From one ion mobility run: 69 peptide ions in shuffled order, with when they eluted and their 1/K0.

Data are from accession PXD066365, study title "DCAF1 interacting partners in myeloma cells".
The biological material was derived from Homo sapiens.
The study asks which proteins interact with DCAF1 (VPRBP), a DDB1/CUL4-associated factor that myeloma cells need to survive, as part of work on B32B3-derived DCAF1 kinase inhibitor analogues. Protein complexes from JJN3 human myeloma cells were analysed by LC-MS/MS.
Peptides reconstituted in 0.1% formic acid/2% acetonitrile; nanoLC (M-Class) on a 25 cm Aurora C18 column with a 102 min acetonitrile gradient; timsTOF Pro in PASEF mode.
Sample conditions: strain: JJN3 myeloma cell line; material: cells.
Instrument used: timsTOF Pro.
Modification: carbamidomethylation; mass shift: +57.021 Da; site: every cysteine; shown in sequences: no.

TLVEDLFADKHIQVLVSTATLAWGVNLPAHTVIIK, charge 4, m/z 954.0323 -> 1/K0 1.175, RT 113.7 min
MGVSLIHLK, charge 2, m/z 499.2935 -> 1/K0 0.861, RT 62.4 min
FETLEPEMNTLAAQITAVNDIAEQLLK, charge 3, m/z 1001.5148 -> 1/K0 1.194, RT 118.9 min
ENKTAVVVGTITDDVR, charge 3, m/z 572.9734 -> 1/K0 0.791, RT 66.5 min
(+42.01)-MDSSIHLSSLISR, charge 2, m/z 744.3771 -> 1/K0 1.034, RT 92.6 min
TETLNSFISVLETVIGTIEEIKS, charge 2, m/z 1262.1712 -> 1/K0 1.330, RT 119.3 min
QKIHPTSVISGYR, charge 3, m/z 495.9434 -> 1/K0 0.806, RT 41.7 min
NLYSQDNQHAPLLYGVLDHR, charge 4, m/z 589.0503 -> 1/K0 0.857, RT 80.8 min
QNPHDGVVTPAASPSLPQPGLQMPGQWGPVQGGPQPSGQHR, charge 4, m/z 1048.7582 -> 1/K0 0.948, RT 88.8 min
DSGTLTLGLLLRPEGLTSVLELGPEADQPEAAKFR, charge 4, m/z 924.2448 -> 1/K0 1.031, RT 111.7 min
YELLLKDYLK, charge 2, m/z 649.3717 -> 1/K0 0.966, RT 85.1 min
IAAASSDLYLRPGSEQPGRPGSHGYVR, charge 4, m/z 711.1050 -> 1/K0 0.927, RT 55.5 min
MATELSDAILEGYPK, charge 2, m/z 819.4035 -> 1/K0 1.040, RT 90.8 min
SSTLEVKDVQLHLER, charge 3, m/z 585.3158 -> 1/K0 0.856, RT 63.1 min
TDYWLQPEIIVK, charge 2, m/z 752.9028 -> 1/K0 1.004, RT 95.6 min
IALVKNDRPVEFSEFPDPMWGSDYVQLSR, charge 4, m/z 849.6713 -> 1/K0 0.932, RT 100.5 min
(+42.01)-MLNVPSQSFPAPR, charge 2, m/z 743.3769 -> 1/K0 1.029, RT 94.0 min
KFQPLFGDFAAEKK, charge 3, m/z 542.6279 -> 1/K0 0.843, RT 66.9 min
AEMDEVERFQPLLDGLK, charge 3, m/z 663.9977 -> 1/K0 0.842, RT 96.2 min
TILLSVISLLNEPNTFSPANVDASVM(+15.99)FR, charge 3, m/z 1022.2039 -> 1/K0 1.123, RT 117.7 min
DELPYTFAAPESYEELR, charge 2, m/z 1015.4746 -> 1/K0 1.149, RT 96.9 min
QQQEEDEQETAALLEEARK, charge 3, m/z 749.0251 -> 1/K0 0.975, RT 67.1 min
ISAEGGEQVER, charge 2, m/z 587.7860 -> 1/K0 0.854, RT 34.2 min
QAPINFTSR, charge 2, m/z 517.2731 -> 1/K0 0.834, RT 48.2 min
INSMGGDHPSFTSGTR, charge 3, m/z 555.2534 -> 1/K0 0.809, RT 43.9 min
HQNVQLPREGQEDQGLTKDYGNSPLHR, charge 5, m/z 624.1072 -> 1/K0 0.875, RT 55.5 min
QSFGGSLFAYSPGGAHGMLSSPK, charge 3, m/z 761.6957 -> 1/K0 1.018, RT 88.0 min
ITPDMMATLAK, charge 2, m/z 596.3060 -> 1/K0 0.889, RT 73.6 min
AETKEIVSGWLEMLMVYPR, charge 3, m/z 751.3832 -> 1/K0 0.968, RT 112.3 min
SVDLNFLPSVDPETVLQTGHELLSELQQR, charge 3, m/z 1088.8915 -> 1/K0 1.076, RT 118.4 min
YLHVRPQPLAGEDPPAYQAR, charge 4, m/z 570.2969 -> 1/K0 0.817, RT 58.7 min
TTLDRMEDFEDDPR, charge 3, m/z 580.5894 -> 1/K0 0.813, RT 64.2 min
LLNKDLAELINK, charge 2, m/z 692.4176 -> 1/K0 0.992, RT 76.5 min
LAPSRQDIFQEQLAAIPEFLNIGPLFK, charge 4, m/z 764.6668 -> 1/K0 0.981, RT 115.7 min
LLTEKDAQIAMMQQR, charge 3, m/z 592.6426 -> 1/K0 0.790, RT 66.3 min
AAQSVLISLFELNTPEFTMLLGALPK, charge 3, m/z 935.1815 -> 1/K0 1.178, RT 119.0 min
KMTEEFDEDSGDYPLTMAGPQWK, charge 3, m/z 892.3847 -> 1/K0 0.973, RT 90.0 min
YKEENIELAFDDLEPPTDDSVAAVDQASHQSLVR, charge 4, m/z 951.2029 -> 1/K0 1.081, RT 97.4 min
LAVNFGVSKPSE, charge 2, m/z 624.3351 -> 1/K0 0.899, RT 66.0 min
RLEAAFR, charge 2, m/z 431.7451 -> 1/K0 0.777, RT 33.7 min
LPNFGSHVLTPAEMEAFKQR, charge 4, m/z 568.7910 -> 1/K0 0.869, RT 83.8 min
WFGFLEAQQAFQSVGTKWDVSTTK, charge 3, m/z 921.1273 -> 1/K0 1.004, RT 107.9 min
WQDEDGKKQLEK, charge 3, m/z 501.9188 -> 1/K0 0.781, RT 14.7 min
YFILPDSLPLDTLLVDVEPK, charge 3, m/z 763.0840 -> 1/K0 0.988, RT 118.3 min
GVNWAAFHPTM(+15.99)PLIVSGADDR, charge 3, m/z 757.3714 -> 1/K0 0.902, RT 90.1 min
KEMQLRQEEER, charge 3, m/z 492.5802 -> 1/K0 0.757, RT 12.9 min
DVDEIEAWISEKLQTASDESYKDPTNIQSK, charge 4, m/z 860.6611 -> 1/K0 1.017, RT 106.5 min
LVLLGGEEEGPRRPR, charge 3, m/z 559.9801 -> 1/K0 0.805, RT 50.1 min
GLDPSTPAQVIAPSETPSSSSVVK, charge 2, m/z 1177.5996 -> 1/K0 1.231, RT 78.0 min
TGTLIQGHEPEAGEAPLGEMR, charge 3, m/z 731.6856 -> 1/K0 0.861, RT 68.3 min
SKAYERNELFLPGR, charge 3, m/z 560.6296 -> 1/K0 0.791, RT 51.5 min
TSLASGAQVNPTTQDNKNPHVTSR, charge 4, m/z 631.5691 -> 1/K0 0.881, RT 41.5 min
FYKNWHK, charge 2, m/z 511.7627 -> 1/K0 0.828, RT 14.1 min
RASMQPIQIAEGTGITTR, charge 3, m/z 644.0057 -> 1/K0 0.820, RT 68.4 min
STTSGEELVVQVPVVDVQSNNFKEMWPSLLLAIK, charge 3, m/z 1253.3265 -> 1/K0 1.155, RT 114.0 min
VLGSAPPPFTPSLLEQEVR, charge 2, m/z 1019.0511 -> 1/K0 1.170, RT 98.2 min
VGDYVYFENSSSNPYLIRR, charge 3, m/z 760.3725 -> 1/K0 0.953, RT 82.2 min
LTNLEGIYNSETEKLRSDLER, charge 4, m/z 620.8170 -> 1/K0 0.875, RT 92.1 min
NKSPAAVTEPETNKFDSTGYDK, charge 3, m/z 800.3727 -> 1/K0 1.090, RT 94.1 min
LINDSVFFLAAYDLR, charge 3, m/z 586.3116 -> 1/K0 0.881, RT 110.0 min
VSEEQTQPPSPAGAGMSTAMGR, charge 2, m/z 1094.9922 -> 1/K0 1.165, RT 60.0 min
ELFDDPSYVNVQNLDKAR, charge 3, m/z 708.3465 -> 1/K0 0.969, RT 85.3 min
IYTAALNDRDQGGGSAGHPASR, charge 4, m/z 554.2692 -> 1/K0 0.845, RT 38.3 min
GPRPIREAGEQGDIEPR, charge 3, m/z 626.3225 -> 1/K0 0.894, RT 38.0 min
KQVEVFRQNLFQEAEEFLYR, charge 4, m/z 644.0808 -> 1/K0 0.896, RT 104.3 min
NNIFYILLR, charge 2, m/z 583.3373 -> 1/K0 0.895, RT 103.6 min
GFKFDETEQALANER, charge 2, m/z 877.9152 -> 1/K0 1.042, RT 69.7 min
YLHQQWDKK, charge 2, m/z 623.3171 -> 1/K0 0.898, RT 14.1 min
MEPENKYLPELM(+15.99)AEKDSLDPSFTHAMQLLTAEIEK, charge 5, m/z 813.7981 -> 1/K0 0.996, RT 108.6 min